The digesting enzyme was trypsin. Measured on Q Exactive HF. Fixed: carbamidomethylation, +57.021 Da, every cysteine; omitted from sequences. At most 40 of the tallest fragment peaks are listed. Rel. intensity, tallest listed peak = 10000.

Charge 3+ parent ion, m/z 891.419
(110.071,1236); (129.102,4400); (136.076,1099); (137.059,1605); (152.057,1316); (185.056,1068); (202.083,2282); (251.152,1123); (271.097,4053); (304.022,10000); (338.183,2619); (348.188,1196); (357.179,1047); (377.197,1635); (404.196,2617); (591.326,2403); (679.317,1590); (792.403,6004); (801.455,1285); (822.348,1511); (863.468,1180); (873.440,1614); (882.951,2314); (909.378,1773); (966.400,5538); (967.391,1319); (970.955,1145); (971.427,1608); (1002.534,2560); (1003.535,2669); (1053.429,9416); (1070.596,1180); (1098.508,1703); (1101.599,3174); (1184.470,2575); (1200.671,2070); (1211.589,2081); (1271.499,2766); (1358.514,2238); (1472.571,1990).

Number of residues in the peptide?
26 residues long.

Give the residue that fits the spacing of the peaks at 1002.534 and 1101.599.
Gap: 99.065 | Match: valine (V) | Residue mass: 99.068

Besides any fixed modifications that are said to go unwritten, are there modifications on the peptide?
None to report.

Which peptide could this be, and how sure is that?
SNPATAHLPIVVNSSMSGSSNEDMAR
How sure: 99%

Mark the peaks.
110.071 -> H immonium | 185.056 -> b2-NH3 | 202.083 -> b2 | 251.152 -> internal-HL | 377.197 -> y3 | 591.326 -> internal-PATAHL | 679.317 -> b7 | 792.403 -> b8 | 822.348 -> y7 | 873.440 -> b18-H2O++ | 909.378 -> y8 | 966.400 -> y9 | 1002.534 -> b10 | 1003.535 -> b10 M+1 | 1053.429 -> y10 | 1101.599 -> b11 | 1184.470 -> y11 | 1200.671 -> b12 | 1271.499 -> y12 | 1358.514 -> y13 | 1472.571 -> y14